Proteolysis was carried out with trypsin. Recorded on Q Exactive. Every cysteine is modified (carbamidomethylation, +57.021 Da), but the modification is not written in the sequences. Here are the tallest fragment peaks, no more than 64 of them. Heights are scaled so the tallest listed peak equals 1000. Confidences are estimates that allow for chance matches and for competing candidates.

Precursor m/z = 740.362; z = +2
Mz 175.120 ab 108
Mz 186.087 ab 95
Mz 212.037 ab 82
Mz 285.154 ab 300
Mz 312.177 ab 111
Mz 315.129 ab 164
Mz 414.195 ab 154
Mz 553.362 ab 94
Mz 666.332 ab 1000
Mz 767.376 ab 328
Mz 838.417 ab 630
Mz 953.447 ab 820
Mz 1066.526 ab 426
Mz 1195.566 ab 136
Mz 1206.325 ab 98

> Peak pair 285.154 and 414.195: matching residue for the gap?
A difference of 129.041 is observed; it matches glutamate (E), residue mass 129.043.

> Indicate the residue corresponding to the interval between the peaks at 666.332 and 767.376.
The observed gap, 101.044, agrees with the residue mass of threonine (T), 101.048.

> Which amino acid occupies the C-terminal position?
Arginine (R)

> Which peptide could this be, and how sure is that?
VGQELDATPEQHR [0.99]

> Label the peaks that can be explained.
y1 175.120
internal GQ 186.087
b3 285.154
y2 312.177
internal GQE 315.129
b4 414.195
y5 666.332
y6 767.376
y7 838.417
y8 953.447
y9 1066.526
y10 1195.566

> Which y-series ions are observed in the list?
y1, y2, y5, y6, y7, y8, y9 and y10.